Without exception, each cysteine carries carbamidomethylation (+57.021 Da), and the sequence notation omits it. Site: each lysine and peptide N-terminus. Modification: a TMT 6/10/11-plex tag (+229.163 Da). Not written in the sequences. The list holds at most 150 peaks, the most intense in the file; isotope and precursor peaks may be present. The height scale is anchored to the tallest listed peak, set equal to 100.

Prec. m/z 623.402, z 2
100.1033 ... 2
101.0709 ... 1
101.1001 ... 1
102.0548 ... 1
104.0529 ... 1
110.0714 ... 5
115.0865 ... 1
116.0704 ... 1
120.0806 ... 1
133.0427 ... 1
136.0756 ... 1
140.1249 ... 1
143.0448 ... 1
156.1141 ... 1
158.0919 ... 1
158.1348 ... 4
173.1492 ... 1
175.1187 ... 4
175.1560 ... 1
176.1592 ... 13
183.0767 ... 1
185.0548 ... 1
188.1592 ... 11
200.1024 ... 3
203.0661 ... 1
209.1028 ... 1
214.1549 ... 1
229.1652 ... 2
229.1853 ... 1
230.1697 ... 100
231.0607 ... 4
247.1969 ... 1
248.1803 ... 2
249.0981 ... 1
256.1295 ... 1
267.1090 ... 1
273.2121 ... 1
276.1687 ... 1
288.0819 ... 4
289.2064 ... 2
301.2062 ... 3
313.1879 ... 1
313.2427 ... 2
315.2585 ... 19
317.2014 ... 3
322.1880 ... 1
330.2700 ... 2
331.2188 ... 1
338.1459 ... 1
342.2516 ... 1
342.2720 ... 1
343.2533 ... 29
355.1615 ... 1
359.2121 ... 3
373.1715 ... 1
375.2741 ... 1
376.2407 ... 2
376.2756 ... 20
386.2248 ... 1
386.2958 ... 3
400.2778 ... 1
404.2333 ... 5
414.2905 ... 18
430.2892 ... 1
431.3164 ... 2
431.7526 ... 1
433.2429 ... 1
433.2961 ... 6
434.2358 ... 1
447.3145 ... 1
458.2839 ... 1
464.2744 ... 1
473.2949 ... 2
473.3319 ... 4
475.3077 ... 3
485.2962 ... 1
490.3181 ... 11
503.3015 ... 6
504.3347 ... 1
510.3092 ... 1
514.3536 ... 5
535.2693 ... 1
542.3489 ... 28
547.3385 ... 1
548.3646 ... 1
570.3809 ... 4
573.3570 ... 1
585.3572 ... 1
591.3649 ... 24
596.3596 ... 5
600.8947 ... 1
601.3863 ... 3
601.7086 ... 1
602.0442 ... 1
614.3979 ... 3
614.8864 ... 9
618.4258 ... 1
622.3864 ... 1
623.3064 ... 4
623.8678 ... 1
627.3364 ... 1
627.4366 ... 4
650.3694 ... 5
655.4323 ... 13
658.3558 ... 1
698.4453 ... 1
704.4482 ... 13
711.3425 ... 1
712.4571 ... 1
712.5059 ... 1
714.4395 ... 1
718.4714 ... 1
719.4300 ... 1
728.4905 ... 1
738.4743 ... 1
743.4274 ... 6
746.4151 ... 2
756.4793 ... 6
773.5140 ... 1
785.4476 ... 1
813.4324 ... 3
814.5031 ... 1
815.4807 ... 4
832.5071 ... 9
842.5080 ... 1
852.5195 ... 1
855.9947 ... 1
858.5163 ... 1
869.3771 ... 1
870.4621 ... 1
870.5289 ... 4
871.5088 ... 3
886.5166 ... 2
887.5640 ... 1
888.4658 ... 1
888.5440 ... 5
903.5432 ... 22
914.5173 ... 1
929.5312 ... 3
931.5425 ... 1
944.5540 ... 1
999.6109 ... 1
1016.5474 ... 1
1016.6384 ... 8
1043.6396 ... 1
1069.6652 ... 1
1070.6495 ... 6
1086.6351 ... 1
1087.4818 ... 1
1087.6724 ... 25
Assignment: LAQITNK
Certainty: near certain, 99%
Formula: C50[13C]8H102N12[15N]2O15
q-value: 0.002
From protein: Intraflagellar transport protein 52 homolog (NEMVEDRAFT_v1g239245, A7RLY9)
Residues: 377-383
Measured neutral mass: 1244.789 Da
Fragment annotation: 376.2756 y1 +K; 490.3181 y2 +N; 591.3649 y3 +T; 704.4482 y4 +I; 832.5071 y5 +Q; 903.5432 y6 +A; 343.2533 b1 +L; 414.2905 b2 +A; 542.3489 b3 +Q; 655.4323 b4 +I; 756.4793 b5 +T; 870.5289 b6 +N; 473.2949 y2-17; 573.3570 y3-18; 814.5031 y5-18; 815.4807 y5-17; 886.5166 y6-17; 738.4743 b5-18; 852.5195 b6-18; 315.2585 a1; 386.2958 a2; 514.3536 a3; 627.4366 a4; 614.3979 prec-18^2; 614.8864 prec-17^2; 200.1024 int AQ; 313.1879 int AQI; 101.0709 Q immonium; 230.1697 whole tag

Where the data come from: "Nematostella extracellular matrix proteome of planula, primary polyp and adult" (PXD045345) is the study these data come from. Source organism: Nematostella vectensis. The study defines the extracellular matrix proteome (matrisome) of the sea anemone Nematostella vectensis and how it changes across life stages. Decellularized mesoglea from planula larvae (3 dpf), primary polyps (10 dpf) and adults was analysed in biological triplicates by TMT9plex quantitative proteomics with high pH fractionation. Sample details: material: decellularized mesoglea (extracellular matrix). Enzymatic digestion was performed using trypsin. MS/MS acquired on Q Exactive.